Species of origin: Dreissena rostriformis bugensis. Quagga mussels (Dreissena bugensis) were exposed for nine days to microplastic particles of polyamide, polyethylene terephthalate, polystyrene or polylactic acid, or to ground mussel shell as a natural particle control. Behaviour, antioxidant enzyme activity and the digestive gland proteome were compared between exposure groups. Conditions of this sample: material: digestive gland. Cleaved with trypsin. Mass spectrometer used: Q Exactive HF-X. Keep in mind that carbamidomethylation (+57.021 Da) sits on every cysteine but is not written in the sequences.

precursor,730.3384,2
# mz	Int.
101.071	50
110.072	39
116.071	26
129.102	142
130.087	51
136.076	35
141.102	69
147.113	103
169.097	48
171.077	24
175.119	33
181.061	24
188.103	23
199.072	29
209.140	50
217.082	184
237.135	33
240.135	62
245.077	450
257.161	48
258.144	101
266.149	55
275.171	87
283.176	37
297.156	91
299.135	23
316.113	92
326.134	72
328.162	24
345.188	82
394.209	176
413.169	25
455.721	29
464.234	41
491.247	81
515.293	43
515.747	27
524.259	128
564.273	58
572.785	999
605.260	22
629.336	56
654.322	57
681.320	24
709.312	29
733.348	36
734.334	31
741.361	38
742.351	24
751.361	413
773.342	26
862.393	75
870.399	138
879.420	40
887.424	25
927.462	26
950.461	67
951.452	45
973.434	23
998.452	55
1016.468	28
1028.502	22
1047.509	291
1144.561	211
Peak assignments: 147.113: y1 | 275.171: y2 | 491.247: y4 | 751.361: y6 | 879.420: y7 | 950.461: y8 | 1047.509: y9 | 524.259: y9²⁺ | 1144.561: y10 | 572.785: y10²⁺ | 245.077: b2 | 316.113: b3 | 413.169: b4 | 709.312: b7 | 129.102: y1-H2O | 130.087: y1-NH3 | 257.161: y2-H2O | 258.144: y2-NH3 | 733.348: y6-H2O | 734.334: y6-NH3 | 862.393: y7-NH3 | 515.747: y9-NH3²⁺ | 564.273: y10-NH3²⁺ | 217.082: a2 | 681.320: a7 | 141.102: int(AP-CO) | 169.097: int(AP) | 266.149: int(APP) | 297.156: int(PAQ) | 394.209: int(PPAQ) | 605.260: int(PYSEQ) | 654.322: int(PPAQPY) | 101.071: imm. Q | 136.076: imm. Y
Putative peptide: DEAPPAQPYSEQK 0.99
PTMs: none
Elemental formula: C63H94N16O24
Theoretical neutral mass: 1458.6627 Da
Explained intensity: 79%
Bonds covered: 9 of 12
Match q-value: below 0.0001
Protein: 40S ribosomal protein S3 (DPMN_117223, A0A9D4KPG3)
Location: 215-227
Observed mass: 1458.662 Da
Order not shown by the fragments: D1-E2, P8-Y9, S10-E11